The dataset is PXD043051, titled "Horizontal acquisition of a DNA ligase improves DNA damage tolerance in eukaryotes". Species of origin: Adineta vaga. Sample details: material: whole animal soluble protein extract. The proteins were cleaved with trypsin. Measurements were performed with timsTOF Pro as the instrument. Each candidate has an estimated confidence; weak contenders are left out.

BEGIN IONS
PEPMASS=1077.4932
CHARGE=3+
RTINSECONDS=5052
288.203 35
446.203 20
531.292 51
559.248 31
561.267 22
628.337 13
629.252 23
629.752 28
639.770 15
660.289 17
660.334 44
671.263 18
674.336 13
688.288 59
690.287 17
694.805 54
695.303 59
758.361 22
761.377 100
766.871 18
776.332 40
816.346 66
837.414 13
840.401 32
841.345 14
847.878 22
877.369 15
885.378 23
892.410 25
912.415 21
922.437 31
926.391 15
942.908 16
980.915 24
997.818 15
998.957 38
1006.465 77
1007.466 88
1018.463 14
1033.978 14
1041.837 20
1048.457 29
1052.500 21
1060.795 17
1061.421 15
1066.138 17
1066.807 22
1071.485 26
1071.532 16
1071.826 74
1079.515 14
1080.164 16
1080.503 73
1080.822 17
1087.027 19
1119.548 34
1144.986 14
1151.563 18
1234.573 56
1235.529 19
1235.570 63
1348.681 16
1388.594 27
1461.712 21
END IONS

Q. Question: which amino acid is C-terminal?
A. That is arginine (R).

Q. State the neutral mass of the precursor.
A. 3229.458 Da. Working: subtract the proton mass 1.00728 from the m/z, then multiply by 3.

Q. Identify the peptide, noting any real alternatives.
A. SSQQQEQDETNLYFANLDINMTEQDLR, probability 0.99

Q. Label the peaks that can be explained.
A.
m/z 288.20: y2
m/z 531.29: y4
m/z 660.33: y5
m/z 761.38: y6
m/z 892.41: y7
m/z 1006.47: y8
m/z 1119.55: y9
m/z 1234.57: y10
m/z 674.34: y11++
m/z 1461.71: y12
m/z 766.87: y13++
m/z 840.40: y14++
m/z 559.25: b5
m/z 688.29: b6
m/z 816.35: b7
m/z 1388.59: b12
m/z 758.36: y13-NH3++
m/z 671.26: b6-NH3
m/z 1071.49: parent-H2O+++
m/z 1071.83: parent-NH3+++
m/z 1007.47: y8 M+1
m/z 1235.57: y10 M+1

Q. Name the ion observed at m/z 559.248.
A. That peak, m/z 559.248, is b5: the first 5 residues (SSQQQ), charge 1+.

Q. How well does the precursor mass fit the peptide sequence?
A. Referenced to the computed m/z of 1077.4896, the error is +3.3 ppm.